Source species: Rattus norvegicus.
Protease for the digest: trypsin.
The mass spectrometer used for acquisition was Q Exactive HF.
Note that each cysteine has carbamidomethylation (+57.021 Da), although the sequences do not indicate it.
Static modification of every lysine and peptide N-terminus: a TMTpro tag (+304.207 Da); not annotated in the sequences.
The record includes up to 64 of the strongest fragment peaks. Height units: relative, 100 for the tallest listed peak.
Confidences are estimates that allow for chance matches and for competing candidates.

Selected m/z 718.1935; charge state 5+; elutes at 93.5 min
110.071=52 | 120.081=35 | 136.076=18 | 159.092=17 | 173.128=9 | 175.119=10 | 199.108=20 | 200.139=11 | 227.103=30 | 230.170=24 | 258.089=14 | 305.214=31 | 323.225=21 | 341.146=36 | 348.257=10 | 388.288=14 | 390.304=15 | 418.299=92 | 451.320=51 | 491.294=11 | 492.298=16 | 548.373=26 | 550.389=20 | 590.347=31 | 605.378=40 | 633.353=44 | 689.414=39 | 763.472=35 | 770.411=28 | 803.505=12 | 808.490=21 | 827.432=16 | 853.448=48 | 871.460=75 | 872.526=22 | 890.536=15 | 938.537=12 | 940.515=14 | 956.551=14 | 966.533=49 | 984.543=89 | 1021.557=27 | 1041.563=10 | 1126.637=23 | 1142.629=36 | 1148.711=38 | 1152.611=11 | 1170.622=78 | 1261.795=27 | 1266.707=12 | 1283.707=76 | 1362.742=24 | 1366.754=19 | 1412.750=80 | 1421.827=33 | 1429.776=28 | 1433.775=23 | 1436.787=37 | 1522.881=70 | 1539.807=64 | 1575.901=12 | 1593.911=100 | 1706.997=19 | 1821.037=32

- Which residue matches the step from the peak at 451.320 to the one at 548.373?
  The step is 97.053; proline (P) has residue mass 97.053 and matches it.

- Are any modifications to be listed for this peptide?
  No modifications to list.

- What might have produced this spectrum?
  NVDHTLWLEQPENIATCIALRPYPK
Confidence in the match: near certain
Competing matches: none

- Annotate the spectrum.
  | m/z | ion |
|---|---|
| 451.320 | y1 |
| 548.373 | y2 |
| 808.490 | y4 |
| 1148.711 | y7 |
| 1261.795 | y8 |
| 1421.827 | y9 |
| 1522.881 | y10 |
| 1593.911 | y11 |
| 1706.997 | y12 |
| 1821.037 | y13 |
| 1152.611 | y17²⁺ |
| 633.353 | b3 |
| 770.411 | b4 |
| 871.460 | b5 |
| 984.543 | b6 |
| 1170.622 | b7 |
| 1283.707 | b8 |
| 1412.750 | b9 |
| 1575.901 | y11-H2O |
| 853.448 | b5-H2O |
| 966.533 | b6-H2O |
| 956.551 | a6 |
| 1142.629 | a7 |
| 199.108 | PE-CO internal |
| 227.103 | PE internal |
| 341.146 | PEN internal |
| 110.071 | immonium H |
| 136.076 | immonium Y |
| 159.092 | immonium W |
| 305.214 | cleaved tag |

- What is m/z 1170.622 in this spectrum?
  Ion: b7. m/z: 1170.622. Corresponds to the first 7 residues (NVDHTLW), charge 1+.

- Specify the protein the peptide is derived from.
  peptidyl-tRNA hydrolase (Ptrhd1, D3ZBG6), residues 102 to 126.